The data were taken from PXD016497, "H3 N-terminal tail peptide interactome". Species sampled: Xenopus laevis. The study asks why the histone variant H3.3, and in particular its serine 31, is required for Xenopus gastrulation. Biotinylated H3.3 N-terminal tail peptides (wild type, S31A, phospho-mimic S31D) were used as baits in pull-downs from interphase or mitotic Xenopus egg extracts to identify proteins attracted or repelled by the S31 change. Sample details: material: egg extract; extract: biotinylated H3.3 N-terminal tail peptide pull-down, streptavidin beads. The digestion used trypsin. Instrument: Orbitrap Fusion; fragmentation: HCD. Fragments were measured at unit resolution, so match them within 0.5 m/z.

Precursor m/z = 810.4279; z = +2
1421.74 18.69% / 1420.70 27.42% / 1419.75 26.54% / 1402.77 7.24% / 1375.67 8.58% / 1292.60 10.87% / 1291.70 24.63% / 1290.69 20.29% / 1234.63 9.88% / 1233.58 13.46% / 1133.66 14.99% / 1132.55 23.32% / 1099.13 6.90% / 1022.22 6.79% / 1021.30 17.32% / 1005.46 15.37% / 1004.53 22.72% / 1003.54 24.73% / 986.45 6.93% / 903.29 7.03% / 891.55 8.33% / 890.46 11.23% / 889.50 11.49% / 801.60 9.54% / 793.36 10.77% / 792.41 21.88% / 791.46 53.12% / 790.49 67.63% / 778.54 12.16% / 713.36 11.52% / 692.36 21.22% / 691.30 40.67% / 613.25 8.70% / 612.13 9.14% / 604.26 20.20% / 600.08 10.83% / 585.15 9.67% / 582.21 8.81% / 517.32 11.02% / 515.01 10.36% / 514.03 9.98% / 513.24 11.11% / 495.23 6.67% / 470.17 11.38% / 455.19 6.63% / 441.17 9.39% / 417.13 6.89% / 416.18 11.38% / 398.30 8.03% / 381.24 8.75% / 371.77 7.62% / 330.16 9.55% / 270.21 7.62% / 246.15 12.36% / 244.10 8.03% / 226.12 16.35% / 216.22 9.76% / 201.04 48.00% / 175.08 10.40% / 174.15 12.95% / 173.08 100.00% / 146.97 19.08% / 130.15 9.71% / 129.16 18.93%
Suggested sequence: TVEGTENVVSSTGIVK (0.50) or TVEGTENVVSSTGLVK (0.50)
The I/L forms fit the peaks equally well.
Neutral mass: 1618.841 Da
Identified fragments for the leading candidate: y1 (146.97) | y2 (246.15) | y4 (416.18) | y5 (517.32) | y6 (604.26) | y7 (691.30) | y8 (790.49) | y9 (889.50) | y10 (1003.54) | y11 (1132.55) | y12 (1233.58) | y13 (1290.69) | y14 (1419.75) | b2 (201.04) | b3 (330.16) | y4-H2O (398.30) | y10-NH3 (986.45) | y14-NH3 (1402.77) | b5-H2O (470.17) | b7-H2O (713.36) | a2 (173.08) | prec-H2O²⁺ (801.60) | y7 isotope (692.36) | y11 isotope (1133.66) | y12 isotope (1234.63) | y14 isotope (1420.70)